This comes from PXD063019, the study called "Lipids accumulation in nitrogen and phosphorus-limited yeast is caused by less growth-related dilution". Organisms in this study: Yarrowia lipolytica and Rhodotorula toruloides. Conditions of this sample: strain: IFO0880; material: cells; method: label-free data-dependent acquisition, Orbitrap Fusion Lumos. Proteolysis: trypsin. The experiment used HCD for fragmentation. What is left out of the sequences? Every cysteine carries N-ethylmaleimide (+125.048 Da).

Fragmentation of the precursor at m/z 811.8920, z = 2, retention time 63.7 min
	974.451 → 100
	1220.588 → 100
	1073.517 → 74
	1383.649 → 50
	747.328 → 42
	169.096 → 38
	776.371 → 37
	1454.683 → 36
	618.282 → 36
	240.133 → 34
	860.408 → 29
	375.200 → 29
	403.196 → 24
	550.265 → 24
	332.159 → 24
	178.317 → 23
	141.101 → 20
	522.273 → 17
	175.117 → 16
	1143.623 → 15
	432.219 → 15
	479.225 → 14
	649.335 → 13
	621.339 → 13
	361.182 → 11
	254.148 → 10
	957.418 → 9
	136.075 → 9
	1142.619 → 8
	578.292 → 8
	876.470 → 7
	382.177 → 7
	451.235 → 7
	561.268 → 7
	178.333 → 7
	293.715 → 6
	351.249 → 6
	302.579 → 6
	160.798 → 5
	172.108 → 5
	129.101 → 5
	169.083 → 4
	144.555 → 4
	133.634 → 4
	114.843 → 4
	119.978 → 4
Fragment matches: 136.075 [imm Y] | 141.101 [a2+] | 169.096 [b2+] | 175.117 [y1+] | 240.133 [b3+] | 332.159 [internal-PAY] | 361.182 [y3+] | 375.200 [a4+] | 382.177 [internal-AYF] | 403.196 [b4+] | 432.219 [y4+] | 479.225 [internal-PAYF] | 522.273 [a5+] | 550.265 [b5+] | 578.292 [internal-PAYFV] | 618.282 [y6+] | 621.339 [a6+] | 649.335 [b6+] | 747.328 [y7+] | 776.371 [y14++] | 860.408 [y8+] | 957.418 [y9-NH3+] | 974.451 [y9+] | 1073.517 [y10+] | 1220.588 [y11+] | 1383.649 [y12+] | 1454.683 [y13+]
Proposed peptide: APAYFVNLEGEAADR
Probability correct: 99%
Calculated mass: 1621.7736 Da
Order not fixed by the main ion series: G10-E11, A13-D14